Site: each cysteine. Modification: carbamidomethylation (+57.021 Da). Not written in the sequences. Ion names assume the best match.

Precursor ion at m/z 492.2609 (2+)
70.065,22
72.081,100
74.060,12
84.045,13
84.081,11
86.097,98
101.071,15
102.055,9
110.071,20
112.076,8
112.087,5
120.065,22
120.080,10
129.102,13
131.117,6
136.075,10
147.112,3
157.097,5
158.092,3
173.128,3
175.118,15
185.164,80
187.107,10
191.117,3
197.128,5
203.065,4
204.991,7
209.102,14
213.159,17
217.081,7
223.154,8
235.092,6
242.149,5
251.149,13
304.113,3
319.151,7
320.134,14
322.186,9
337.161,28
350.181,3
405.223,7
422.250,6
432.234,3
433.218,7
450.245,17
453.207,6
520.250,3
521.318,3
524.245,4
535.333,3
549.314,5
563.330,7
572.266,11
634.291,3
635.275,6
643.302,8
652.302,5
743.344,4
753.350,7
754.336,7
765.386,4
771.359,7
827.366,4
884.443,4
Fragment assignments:
| m/z | ion |
|---|---|
| 120.065 | y1 |
| 235.092 | y2 |
| 572.266 | y5 |
| 643.302 | y6 |
| 771.359 | y7 |
| 884.443 | y8 |
| 213.159 | b2 |
| 549.314 | b5 |
| 102.055 | y1-H2O |
| 217.081 | y2-H2O |
| 304.113 | y3-H2O |
| 753.350 | y7-H2O |
| 754.336 | y7-NH3 |
| 185.164 | a2 |
| 521.318 | a5 |
| 203.065 | internal SD |
| 209.102 | internal AH |
| 223.154 | internal HI-CO |
| 242.149 | internal LQ |
| 251.149 | internal HI |
| 322.186 | internal AHI |
| 337.161 | internal QAH |
| 450.245 | internal LQAH |
| 453.207 | internal HISD |
| 72.081 | immonium V |
| 74.060 | immonium T |
| 84.045 | immonium Q-NH3 |
| 86.097 | immonium L/I |
| 101.071 | immonium Q |
| 110.071 | immonium H |
Putative peptide: VLQAHISDT
Probability correct: 99%
Modified residues: none
Precursor error: -1.1 ppm
Share of listed intensity explained: 71%
Bond coverage: 7 of 8
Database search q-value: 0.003
Species: Mus musculus
Measured neutral mass: 982.507 Da
Termini: one end was not made by the enzyme

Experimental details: The sample was taken from Mus musculus. The digest was prepared with trypsin. For these measurements the instrument was Q Exactive and fragmentation was done by HCD.